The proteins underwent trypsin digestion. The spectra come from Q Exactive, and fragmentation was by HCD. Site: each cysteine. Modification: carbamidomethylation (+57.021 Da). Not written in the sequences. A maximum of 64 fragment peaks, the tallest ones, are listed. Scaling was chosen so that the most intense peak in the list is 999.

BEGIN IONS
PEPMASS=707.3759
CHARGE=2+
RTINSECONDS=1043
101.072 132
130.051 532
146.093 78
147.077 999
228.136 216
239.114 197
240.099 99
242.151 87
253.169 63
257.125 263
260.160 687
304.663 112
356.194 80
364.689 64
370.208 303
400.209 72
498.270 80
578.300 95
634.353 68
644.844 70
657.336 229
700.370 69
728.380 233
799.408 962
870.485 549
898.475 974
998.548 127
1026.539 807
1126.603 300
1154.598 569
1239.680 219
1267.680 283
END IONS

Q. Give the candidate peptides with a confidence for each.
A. DVTRGQAAVQQLQ (prob. 0.99)

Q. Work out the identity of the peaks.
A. y(1) = 147.077, y(2) = 260.160, b(6) = 657.336, b(7) = 728.380, b(7)^2+ = 364.689, b(8) = 799.408, b(8)^2+ = 400.209, b(9) = 898.475, b(10) = 1026.539, b(11) = 1154.598, b(12) = 1267.680, y(1)-NH3 = 130.051, y(2)-H2O = 242.151, y(3)-H2O = 370.208, y(4)-H2O = 498.270, a(9) = 870.485, a(10) = 998.548, a(11) = 1126.603, a(12) = 1239.680, internal VQ = 228.136, internal QQ = 257.125, internal VQQ = 356.194, imm(Q) = 101.072

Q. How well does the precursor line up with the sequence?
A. Since the calculated m/z is 707.3759, the error works out to 0.0 ppm.

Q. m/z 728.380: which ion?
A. The signal at m/z 728.380 is annotated b(7): the first 7 residues (DVTRGQA), charge 1+.

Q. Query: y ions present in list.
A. y1 and y2.

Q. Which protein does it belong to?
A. Carbonyl reductase [NADPH] 1 (CBR1, P16152), residues 39 to 51.